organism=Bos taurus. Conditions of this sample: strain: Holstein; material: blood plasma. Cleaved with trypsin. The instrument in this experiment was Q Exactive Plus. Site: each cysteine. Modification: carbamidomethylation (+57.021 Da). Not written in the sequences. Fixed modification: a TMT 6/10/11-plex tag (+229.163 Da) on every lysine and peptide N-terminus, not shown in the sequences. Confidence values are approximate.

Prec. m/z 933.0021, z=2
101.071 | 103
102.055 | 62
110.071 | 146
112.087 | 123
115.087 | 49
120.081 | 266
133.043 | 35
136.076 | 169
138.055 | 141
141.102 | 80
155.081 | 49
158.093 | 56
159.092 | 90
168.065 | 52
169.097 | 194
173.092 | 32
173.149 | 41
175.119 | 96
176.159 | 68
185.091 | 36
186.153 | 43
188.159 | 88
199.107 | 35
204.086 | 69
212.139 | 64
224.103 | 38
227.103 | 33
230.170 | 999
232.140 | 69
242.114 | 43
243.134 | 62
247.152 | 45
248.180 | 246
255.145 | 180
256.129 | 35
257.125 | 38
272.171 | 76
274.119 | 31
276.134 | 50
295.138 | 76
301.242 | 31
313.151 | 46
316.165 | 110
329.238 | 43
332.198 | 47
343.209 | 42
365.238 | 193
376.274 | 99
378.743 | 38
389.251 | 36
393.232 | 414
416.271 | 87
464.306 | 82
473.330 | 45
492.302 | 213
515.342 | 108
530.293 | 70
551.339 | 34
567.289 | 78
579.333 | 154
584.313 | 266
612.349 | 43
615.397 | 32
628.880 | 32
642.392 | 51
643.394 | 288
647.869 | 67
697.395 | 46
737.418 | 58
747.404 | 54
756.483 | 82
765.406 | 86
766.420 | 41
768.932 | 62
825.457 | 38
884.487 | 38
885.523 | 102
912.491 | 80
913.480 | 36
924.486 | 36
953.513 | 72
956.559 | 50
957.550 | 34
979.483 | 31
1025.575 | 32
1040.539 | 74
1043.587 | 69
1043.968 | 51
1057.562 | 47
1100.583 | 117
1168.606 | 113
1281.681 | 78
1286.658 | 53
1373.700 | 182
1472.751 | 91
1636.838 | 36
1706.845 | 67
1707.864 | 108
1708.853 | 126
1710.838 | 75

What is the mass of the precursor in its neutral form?
Mass (neutral) 1863.990 Da, computed as (m/z − 1.00728) × 2.

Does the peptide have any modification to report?
The answer is no.

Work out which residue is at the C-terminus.
R, arginine.

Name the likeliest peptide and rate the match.
YVSWFQQIPGSAPR (secure)

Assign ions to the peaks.
175.119,y1
272.171,y2
343.209,y3
584.313,y6
697.395,y7
825.457,y8
953.513,y9
1100.583,y10
1286.658,y11
1373.700,y12
1472.751,y13
393.232,b1
492.302,b2
579.333,b3
765.406,b4
1040.539,b6
1168.606,b7
1281.681,b8
158.093,y1-NH3
255.145,y2-NH3
567.289,y6-NH3
747.404,b4-H2O
365.238,a1
464.306,a2
551.339,a3
737.418,a4
924.486,precursor-NH3^2+
224.103,int(PGS-H2O)
242.114,int(PGS)
256.129,int(SAP)
313.151,int(PGSA)
101.071,Imm-Q
112.087,Imm-R-NH3
120.081,Imm-F
136.076,Imm-Y
159.092,Imm-W
230.170,intact tag

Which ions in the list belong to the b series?
b1, b2, b3, b4, b6, b7 and b8.

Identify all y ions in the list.
y1, y2, y3, y6, y7, y8, y9, y10, y11, y12 and y13.